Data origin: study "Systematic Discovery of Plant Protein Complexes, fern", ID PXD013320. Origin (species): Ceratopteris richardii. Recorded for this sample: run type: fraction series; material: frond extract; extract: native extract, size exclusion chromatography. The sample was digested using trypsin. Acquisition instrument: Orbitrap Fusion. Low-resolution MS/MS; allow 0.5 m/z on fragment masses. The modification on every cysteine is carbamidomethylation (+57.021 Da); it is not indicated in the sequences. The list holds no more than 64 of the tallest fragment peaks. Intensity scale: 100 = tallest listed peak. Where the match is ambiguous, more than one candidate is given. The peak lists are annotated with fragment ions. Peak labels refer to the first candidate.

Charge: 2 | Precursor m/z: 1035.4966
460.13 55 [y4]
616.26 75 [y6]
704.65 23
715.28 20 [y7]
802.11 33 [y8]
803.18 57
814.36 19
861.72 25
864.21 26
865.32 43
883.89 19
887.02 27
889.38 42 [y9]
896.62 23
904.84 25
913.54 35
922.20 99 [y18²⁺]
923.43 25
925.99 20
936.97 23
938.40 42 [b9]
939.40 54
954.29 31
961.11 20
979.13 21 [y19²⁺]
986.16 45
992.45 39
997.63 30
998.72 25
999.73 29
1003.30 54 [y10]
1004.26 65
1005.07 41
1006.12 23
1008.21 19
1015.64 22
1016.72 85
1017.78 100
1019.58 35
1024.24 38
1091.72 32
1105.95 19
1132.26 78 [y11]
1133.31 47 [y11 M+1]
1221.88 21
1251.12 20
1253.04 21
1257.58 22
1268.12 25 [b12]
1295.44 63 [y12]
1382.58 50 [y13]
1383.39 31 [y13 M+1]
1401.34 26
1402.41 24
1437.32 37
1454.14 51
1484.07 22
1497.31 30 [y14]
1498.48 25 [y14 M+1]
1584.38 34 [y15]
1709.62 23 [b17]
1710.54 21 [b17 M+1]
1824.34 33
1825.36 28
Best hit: LLN(deam)GSSDSYENSSVGVVDVK
Probability: 80%
Could also be: none
Neutral mass: 2068.979 Da